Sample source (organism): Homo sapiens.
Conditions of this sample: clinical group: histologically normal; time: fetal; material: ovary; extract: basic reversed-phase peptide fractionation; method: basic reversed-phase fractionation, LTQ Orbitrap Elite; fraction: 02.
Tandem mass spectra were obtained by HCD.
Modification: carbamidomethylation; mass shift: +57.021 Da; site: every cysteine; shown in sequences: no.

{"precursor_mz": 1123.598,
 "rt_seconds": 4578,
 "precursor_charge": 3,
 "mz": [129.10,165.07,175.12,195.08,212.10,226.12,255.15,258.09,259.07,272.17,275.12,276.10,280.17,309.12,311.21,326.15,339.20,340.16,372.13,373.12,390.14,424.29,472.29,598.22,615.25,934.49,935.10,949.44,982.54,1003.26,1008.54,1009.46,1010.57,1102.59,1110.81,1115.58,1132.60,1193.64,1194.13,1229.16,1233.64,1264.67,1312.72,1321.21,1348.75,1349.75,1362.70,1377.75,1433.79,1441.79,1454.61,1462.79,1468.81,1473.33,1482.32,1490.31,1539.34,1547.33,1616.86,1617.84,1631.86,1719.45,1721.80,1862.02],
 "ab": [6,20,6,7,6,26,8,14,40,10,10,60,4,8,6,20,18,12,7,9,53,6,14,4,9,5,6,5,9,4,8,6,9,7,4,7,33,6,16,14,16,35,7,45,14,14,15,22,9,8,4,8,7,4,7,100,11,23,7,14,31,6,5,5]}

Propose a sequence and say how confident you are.
M[Oxidation]QNPQILAALQERLDGLVETPTGYIESLPR (confidence 0.90)

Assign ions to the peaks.
y1 175.12, b2-CH4SO 212.10, int(PQ) 226.12, y2-NH3 255.15, b2-H2O 258.09, b2-NH3 259.07, y2 272.17, b2 276.10, b3-CH4SO 326.15, int(PQI) 339.20, int(QNP) 340.16, b3-H2O 372.13, b3-NH3 373.12, b3 390.14, y4 472.29, b5-NH3 598.22, b5 615.25, y8 934.49, y18++ 1008.54, y10-NH3 1115.58, y10 1132.60, y21++ 1193.64, y21++ M+1 1194.13, y22++ 1229.16, y11 1233.64, y23++ 1264.67, y24++ 1321.21, y12 1362.70, y25++ 1377.75, y26++ 1441.79, y27++ 1490.31, y28++ 1547.33, y15 1631.86